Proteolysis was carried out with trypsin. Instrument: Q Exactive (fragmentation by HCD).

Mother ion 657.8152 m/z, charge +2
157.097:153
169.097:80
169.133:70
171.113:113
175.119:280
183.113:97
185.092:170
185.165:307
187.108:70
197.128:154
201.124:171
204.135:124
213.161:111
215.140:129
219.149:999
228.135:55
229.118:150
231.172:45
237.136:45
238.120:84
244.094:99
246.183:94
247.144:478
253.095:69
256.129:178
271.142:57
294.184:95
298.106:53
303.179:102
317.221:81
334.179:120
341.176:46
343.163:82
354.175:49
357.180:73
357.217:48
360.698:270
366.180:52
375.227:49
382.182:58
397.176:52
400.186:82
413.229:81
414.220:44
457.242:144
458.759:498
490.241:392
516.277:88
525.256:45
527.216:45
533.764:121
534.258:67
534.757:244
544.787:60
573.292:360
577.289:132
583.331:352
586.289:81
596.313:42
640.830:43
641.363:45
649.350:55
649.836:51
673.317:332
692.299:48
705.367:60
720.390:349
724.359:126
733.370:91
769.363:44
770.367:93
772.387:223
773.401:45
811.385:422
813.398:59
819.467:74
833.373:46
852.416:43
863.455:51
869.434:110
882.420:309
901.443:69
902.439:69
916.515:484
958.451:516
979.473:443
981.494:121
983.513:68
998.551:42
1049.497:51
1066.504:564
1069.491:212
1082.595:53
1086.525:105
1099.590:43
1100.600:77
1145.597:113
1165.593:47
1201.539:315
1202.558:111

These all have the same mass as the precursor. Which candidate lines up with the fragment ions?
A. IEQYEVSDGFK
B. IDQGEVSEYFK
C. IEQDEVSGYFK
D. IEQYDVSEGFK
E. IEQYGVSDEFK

B, that is, IDQGEVSEYFK.

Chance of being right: 0.99
Assignments:
* 201.124 = a2
* 229.118 = b2
* 294.184 = y2
* 357.180 = b3
* 397.176 = b4-NH3
* 457.242 = y3
* 534.757 = y9-H2O^2
* 586.289 = y4
* 673.317 = y5
* 772.387 = y6
* 901.443 = y7
* 902.439 = y7 M+1
* 958.451 = y8
* 1069.491 = y9-NH3
* 1086.525 = y9
* 1201.539 = y10